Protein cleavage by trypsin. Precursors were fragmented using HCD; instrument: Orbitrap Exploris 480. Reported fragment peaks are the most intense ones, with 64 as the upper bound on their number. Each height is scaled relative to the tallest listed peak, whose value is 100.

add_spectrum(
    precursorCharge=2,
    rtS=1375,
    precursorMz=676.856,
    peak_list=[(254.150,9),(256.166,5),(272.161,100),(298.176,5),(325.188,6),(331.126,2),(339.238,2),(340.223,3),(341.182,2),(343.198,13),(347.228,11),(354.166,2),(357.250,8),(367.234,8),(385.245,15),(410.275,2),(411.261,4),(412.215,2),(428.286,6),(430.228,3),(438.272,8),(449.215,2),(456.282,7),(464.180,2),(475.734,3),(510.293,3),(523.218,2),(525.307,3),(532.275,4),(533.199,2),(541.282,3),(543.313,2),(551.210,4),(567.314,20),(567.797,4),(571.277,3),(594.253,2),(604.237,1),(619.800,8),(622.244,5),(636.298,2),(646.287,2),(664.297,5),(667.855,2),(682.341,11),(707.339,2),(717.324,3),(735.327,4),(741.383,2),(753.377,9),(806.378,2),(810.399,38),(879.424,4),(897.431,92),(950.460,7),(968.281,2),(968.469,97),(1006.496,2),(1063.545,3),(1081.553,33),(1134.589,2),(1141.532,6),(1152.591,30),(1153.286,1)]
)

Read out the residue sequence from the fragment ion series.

Precursor (2+) at m/z 676.856: neutral mass 1351.697 Da.

y-ion ladder, read starting at the C-terminus, from H2O plus a proton (19.018):
y 347.228: +328.210 = an unread stretch
y 510.293: +163.065 = Y
y 567.314: +57.021 = G
y 682.341: +115.027 = D
y 753.377: +71.036 = A
y 810.399: +57.022 = G
y 897.431: +87.032 = S
y 968.469: +71.038 = A
y 1081.553: +113.084 = L/I
y 1152.591: +71.038 = A
Intact peptide (MH+) less the final y ion: 200.11 = possibly L/I + S, or T + V

b series, N-terminal residue first, counted from a proton (1.007):
b 272.161: +271.154 = an unread stretch
b 385.245: +113.084 = L/I
b 456.282: +71.037 = A
b 543.313: +87.031 = S

Sequence with mass gaps: <200.11>ALASGADGY<328.210>. L = Leu or Ile.

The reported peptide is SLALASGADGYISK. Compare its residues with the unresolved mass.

Gap 200.11 -> SL (200.116)
Gap 328.210 -> ISK (328.211)
Peptide mass: 1351.698 Da (calculated).

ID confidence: almost certain
Ions assigned: {"y3": 347.228, "y4": 510.293, "y5": 567.314, "y6": 682.341, "y7": 753.377, "y8": 810.399, "y9": 897.431, "y9^2": 449.215, "y10": 968.469, "y11": 1081.553, "y11^2": 541.282, "y12": 1152.591, "b3": 272.161, "b4": 385.245, "b5": 456.282, "b6": 543.313, "y9-18": 879.424, "y10-18": 950.460, "y10-18^2": 475.734, "y11-18": 1063.545, "y11-18^2": 532.275, "y12-18": 1134.589, "y12-18^2": 567.797, "b3-18": 254.150, "b4-18": 367.234, "b5-18": 438.272, "b6-18": 525.307, "a4": 357.250, "a5": 428.286, "prec-18^2": 667.855, "int(ALA)": 256.166, "int(SGAD)": 331.126, "int(ALAS)": 343.198}